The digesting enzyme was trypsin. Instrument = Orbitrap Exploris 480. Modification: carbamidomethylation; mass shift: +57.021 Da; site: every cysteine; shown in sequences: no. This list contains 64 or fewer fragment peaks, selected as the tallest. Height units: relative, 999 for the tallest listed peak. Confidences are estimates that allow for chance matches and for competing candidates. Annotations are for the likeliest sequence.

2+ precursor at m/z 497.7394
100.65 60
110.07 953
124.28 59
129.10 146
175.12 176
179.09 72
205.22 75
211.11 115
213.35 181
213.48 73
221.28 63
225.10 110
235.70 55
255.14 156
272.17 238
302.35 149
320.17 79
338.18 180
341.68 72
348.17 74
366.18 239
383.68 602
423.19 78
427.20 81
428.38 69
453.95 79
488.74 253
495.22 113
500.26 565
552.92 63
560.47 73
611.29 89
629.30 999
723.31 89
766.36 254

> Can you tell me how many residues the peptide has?
Residue count: 8.

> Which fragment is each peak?
imm(H) = 110.07, y1 = 175.12, b2-H2O = 211.11, SH internal = 225.10, y2-NH3 = 255.14, y2 = 272.17, a3 = 338.18, b3-H2O = 348.17, b3 = 366.18, y6++ = 383.68, y7++ = 427.20, p-H2O++ = 488.74, b4 = 495.22, y4 = 500.26, y5-H2O = 611.29, y5 = 629.30, b6 = 723.31, y6 = 766.36

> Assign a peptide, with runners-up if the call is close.
[Formyl]-LSHENNPR
Match confidence: 0.90
Other candidates: none found

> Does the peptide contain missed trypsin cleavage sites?
Missed cleavages: none.